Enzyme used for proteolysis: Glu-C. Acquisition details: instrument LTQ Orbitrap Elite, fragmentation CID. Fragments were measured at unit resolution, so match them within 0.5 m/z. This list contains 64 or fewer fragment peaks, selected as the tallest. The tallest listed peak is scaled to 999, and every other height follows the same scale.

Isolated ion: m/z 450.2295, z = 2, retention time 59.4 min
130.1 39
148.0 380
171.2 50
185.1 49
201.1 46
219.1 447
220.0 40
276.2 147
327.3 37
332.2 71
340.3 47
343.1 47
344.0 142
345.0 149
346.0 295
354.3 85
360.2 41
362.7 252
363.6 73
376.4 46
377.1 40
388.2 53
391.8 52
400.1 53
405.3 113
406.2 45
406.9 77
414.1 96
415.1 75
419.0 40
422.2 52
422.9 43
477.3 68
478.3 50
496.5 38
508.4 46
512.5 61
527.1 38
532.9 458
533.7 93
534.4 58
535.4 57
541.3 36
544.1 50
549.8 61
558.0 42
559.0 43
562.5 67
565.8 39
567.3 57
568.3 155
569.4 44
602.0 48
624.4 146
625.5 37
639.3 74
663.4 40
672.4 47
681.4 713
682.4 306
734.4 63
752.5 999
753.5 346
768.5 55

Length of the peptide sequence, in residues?
The peptide has 7 residues.

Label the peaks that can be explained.
148.0 is y1, 219.1 is y2, 332.2 is y3, 624.4 is y5, 752.5 is y6, 276.2 is b2, 405.3 is b3, 568.3 is b4, 681.4 is b5, 130.1 is y1-H2O, 201.1 is y2-H2O, 477.3 is y4-H2O, 388.2 is b3-NH3, 663.4 is b5-H2O, 569.4 is b4 13C, 625.5 is y5 13C, 682.4 is b5 13C, 753.5 is y6 13C

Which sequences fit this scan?
FKEYIAE, 99%